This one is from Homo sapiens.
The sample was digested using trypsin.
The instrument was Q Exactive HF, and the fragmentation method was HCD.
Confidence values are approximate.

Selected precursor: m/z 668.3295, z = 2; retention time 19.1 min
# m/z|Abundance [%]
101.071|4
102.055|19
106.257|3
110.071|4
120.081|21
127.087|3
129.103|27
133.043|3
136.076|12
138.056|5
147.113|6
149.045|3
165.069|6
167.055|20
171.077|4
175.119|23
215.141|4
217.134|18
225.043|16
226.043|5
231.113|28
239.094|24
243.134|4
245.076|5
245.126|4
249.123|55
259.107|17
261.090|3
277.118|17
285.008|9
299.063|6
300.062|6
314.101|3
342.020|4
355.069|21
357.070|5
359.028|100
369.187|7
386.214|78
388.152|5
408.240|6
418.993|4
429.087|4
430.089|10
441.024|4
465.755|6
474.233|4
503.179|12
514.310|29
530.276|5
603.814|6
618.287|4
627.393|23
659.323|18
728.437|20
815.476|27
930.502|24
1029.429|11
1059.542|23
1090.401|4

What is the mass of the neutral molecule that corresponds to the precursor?
1334.644 Da; that is (m/z − 1.00728) times 2.

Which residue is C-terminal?
Arginine [R].

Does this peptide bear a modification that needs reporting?
No, none to report.

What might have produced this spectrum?
EFEDSTLKPNR, 0.99

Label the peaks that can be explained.
| m/z | ion |
|---|---|
| 175.119 | y1+ |
| 386.214 | y3+ |
| 514.310 | y4+ |
| 627.393 | y5+ |
| 728.437 | y6+ |
| 815.476 | y7+ |
| 408.240 | y7++ |
| 930.502 | y8+ |
| 465.755 | y8++ |
| 1059.542 | y9+ |
| 530.276 | y9++ |
| 603.814 | y10++ |
| 277.118 | b2+ |
| 369.187 | y3-NH3+ |
| 259.107 | b2-H2O+ |
| 388.152 | b3-H2O+ |
| 503.179 | b4-H2O+ |
| 102.055 | a1+ |
| 249.123 | a2+ |
| 659.323 | p-H2O++ |
| 215.141 | internal TL |
| 245.076 | internal ED |
| 120.081 | imm. F |

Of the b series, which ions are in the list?
b2.

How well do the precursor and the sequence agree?
The deviation from the calculated m/z of 668.3306 is -1.6 ppm.

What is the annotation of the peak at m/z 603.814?
The peak at m/z 603.814 is assigned to y10++, which represents the last 10 residues (FEDSTLKPNR), charge 2+.

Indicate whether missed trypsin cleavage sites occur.
None were missed.